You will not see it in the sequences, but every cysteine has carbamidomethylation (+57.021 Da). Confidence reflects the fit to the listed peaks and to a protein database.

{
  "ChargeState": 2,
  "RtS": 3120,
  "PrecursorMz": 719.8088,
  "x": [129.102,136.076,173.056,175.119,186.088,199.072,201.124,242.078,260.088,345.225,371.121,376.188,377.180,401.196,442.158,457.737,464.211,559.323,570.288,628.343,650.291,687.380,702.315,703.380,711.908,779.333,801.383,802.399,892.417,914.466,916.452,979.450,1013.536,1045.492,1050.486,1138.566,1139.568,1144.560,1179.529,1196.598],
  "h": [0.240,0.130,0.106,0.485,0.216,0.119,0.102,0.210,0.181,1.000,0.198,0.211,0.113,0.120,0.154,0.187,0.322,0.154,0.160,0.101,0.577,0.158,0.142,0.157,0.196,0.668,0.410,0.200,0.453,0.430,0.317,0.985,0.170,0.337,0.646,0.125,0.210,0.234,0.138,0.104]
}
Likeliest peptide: DGSEASLEWSSDR, probability 99%
Mods: none; Chemical formula: C58H87N17O26; Precursor error: +1.5 ppm; Explained intensity: 48%; Backbone bonds with an ion: 10 of 12; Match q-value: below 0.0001; Precursor neutral mass: 1437.603 Da; Order taken from the database: D1-G2, S11-D12
Interpreted peaks:
mz,ion
173.056,b2
175.119,y1
201.124,internal-SL
242.078,b3-H2O
260.088,b3
371.121,b4-H2O
377.180,y3
442.158,b5-H2O
464.211,y4
650.291,y5
779.333,y6
892.417,y7
979.450,y8
1050.486,y9
1179.529,y10

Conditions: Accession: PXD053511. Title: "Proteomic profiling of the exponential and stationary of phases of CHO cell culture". This one is from Cricetulus griseus. Sample conditions: strain: CHO-K1GS (non-antibody producing); material: cell pellet; medium: CD FortiCHO with 4 mM L-glutamine; treatment: cycloheximide before harvest; dose: 100 µg/ml for 5 min; time: 96 h (exponential phase). Protein cleavage by trypsin. The fragmentation method was HCD, and the measurements were made on Orbitrap Eclipse.